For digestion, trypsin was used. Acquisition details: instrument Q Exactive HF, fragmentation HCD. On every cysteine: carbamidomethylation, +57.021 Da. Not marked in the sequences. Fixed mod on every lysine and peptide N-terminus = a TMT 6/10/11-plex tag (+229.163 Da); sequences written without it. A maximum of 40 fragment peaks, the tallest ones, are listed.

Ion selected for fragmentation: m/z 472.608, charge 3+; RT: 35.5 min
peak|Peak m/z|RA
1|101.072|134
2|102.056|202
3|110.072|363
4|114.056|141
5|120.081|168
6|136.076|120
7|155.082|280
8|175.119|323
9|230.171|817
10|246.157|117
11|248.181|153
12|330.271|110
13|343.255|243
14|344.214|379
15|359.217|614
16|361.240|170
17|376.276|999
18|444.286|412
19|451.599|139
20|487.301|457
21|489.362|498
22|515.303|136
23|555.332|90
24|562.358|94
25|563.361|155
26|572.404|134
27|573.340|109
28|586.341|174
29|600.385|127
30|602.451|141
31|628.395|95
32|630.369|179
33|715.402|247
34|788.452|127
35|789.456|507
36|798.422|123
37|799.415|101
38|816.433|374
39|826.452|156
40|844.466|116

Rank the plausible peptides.
IETQDIQALR - secure

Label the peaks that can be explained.
intact tag = 230.17, y4+ = 487.30, b5+ = 816.43, y1+ = 175.12, b1+ = 343.26, immonium E = 102.06, y7-NH3+ = 826.45, immonium Q = 101.07, y5+ = 600.39, b5-H2O+ = 798.42, b3+ = 573.34, b3-H2O+ = 555.33